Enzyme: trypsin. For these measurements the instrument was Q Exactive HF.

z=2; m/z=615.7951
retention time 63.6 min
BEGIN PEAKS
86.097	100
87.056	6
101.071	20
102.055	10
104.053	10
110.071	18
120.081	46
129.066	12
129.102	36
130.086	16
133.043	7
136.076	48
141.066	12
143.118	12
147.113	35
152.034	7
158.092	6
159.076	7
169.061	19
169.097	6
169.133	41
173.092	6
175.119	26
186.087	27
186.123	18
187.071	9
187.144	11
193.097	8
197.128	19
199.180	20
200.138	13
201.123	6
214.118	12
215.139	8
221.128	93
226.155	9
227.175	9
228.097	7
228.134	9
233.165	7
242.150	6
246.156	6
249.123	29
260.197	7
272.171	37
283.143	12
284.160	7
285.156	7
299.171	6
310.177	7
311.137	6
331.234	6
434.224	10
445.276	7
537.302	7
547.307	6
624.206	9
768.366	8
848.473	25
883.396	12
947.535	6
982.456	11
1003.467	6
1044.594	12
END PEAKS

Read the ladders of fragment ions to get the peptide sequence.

Precursor: m/z 615.7951; charge: 2+; neutral mass: 1229.576 Da.

In the y series, reading runs from the C-terminus and begins at water plus a proton (19.018):
y1 147.113: +128.095 = K
y2 260.197: +113.084 = L/I
y3 331.234: +71.037 = A
y4 445.276: +114.042 = N
y6 768.366: +323.090 = a gap that may be C(+57.02) + Y (this step gives no order)
y7 883.396: +115.030 = D
y8 982.456: +99.060 = V
From the final y ion to the full peptide (MH+): 248.13 = a gap that may be F + T (this step gives no order)

So far the sequence reads {248.13}VD{323.090}NALK, with masses in place of the unread parts. Leu and Ile weigh the same, so both are written L.

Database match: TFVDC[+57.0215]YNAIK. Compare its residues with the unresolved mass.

- TF: calculated 248.116, observed 248.13
- C[+57.0215]Y: calculated 323.094, observed 323.090
The whole peptide comes to 1229.575 Da, against 1229.576 measured.

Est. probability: 99%
What each peak is: 86.097: Imm-L/I | 87.056: Imm-N | 120.081: Imm-F | 129.102: y1-H2O | 130.086: y1-NH3 | 133.043: Imm-C(cam) | 136.076: Imm-Y | 147.113: y1 | 221.128: a2 | 249.123: b2 | 260.197: y2 | 299.171: int(NAI) | 331.234: y3 | 445.276: y4 | 768.366: y6 | 883.396: y7 | 982.456: y8